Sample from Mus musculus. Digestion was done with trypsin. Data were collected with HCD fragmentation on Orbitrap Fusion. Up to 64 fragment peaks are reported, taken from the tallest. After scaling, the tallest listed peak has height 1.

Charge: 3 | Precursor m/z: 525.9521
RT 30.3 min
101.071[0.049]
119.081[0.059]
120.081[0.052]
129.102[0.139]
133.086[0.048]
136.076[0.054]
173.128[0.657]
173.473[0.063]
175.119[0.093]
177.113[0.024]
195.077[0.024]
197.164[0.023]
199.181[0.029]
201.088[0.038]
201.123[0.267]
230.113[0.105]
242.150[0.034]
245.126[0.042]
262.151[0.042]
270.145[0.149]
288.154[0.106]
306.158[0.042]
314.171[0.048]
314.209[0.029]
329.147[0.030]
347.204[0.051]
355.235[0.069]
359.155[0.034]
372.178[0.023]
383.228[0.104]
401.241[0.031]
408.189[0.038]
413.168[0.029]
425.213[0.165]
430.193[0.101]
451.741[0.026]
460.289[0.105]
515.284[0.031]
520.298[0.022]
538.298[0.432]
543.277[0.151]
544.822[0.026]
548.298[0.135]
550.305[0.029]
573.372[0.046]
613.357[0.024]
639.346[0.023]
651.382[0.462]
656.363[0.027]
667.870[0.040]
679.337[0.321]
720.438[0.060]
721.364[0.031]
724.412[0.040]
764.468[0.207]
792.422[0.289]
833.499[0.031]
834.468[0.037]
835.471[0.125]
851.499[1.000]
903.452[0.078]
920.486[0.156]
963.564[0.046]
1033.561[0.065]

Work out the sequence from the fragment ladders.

The precursor appears at m/z 525.9521 with charge 3+; its neutral mass is 1574.834 Da.

y series | from C-terminus | start H2O + H+ (19.018):
y1 175.119: +156.101 = R
y2 306.158: +131.039 = M
y? 548.298: +242.140 = a gap consistent with E + L/I, or K + N
y? 679.337: +131.039 = M
y? 792.422: +113.085 = L/I
y? 920.486: +128.064 = Q
y? 1033.561: +113.075 = L/I
From the last y ion up to MH+: 542.28 = an unresolved gap

b series | from N-terminus | start H+ (1.007):
b2 230.113: +229.106 = a gap consistent with Q + T
b3 359.155: +129.042 = E
b4 430.193: +71.038 = A
b5 543.277: +113.084 = L/I
b6 656.363: +113.086 = L/I

That gives [229.106]EALLQLM[242.140]MR; these steps do not settle the rest. Read L as L or I.

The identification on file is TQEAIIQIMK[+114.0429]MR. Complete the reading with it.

TQ weighs 229.106, for the gap of 229.106.
K[+114.0429] weighs 242.138, for the gap of 242.140.
Whole peptide: calculated 1574.827 Da, measured 1574.834.

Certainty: almost certain
Interpreted peaks:
y4: 679.337
y5: 792.422
y6: 920.486
b5: 543.277
y3: 548.298
b2: 230.113
b4: 430.193
y1: 175.119
y6-NH3: 903.452
internal IIQ: 355.235
y7: 1033.561
imm Q: 101.071
internal EAI: 314.171
y2: 306.158
b3: 359.155
a5: 515.284
internal QEA: 329.147
b4-NH3: 413.168
b6: 656.363